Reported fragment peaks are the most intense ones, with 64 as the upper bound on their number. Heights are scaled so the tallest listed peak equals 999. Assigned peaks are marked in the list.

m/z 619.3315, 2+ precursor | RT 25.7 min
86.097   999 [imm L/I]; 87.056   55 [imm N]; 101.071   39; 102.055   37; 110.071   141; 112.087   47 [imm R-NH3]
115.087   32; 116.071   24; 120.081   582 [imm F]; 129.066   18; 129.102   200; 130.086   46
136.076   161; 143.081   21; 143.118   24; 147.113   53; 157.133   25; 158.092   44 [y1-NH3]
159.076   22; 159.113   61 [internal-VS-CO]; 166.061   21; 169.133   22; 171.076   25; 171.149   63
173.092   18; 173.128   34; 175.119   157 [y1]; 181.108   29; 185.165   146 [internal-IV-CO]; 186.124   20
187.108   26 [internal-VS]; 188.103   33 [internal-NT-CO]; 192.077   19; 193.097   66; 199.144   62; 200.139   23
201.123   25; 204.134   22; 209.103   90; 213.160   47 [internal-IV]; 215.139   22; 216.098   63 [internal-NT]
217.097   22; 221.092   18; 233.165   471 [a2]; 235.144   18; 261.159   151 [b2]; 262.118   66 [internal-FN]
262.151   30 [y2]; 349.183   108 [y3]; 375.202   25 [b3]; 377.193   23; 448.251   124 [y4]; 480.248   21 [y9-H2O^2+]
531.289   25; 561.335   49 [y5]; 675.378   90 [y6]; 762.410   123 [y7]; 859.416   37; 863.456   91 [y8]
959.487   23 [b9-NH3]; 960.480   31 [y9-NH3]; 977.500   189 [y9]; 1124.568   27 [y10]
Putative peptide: IFNTSNIVSSR
Conf.: 0.99
PTMs: none
Chemical formula: C53H88N16O18
Monoisotopic mass: 1236.6463 Da
Explained intensity: 71%
Backbone bonds with an ion: 10 of 10
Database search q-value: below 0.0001
Taxon: Aliivibrio salmonicida

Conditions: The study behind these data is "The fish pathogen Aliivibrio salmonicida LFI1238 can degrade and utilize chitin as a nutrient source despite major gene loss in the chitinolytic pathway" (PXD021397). Biological source: Aliivibrio salmonicida LFI1238. The study tests whether the fish pathogen Aliivibrio salmonicida LFI1238 can degrade and use chitin despite gene decay in its chitinolytic pathway. Proteomics was done on cultures grown on beta-chitin as the sole carbon source, split into supernatant, cell pellet and substrate-bound fractions, to detect the chitinase and lytic polysaccharide monooxygenases. Experimental condition: strain: LFI1238; medium: minimal medium with 1% beta-chitin as sole carbon source; time: mid-exponential phase. The proteins underwent trypsin digestion. Instrument and fragmentation method: Q Exactive, HCD.